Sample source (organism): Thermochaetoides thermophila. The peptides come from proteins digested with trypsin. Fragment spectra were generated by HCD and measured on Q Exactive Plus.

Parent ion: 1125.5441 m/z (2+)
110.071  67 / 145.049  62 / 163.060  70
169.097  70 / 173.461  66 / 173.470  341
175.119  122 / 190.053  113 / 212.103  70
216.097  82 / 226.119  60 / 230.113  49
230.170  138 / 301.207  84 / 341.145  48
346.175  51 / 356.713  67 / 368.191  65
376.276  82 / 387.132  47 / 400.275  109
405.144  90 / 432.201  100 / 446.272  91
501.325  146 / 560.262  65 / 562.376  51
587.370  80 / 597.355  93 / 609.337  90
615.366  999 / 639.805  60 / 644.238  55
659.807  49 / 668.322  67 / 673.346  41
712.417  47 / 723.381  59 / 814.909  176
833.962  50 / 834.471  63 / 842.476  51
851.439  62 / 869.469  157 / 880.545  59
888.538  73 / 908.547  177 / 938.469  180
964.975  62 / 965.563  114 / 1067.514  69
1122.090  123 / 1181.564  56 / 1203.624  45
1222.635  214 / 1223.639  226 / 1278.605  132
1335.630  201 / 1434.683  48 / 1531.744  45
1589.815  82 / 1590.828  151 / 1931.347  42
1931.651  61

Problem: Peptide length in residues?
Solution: 19 residues.

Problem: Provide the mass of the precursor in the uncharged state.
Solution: 2249.074 Da [(m/z − 1.00728) × 2].

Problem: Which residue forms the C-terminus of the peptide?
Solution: Arginine, R.

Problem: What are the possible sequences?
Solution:
1. (ac)-M(ox)NTQQPAAQPQQPVIQPC(cam)R (prob. 0.99)

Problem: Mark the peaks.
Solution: 175.119 -> y1 +R, 432.201 -> y3 +PC(cam), 560.262 -> y4 +Q, 673.346 -> y5 +I, 869.469 -> y7 +PV, 1222.635 -> y10 +PQQ, 1589.815 -> y14, 190.053 -> b1 +(ac)-M(ox), 405.144 -> b3 +NT, 341.145 -> b3-CH4SO, 387.132 -> b3-H2O, 644.238 -> b5-NH3, 1223.639 -> y10 isotope, 1590.828 -> y14 isotope

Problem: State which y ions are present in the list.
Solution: y1, y3, y4, y5, y7, y10 and y14.

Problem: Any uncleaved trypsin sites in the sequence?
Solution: Zero.

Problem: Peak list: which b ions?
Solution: b1 and b3.

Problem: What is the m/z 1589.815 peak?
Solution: The peak at m/z 1589.815 is the ion y14, which here means the last 14 residues (PAAQPQQPVIQPCR), charge 1+.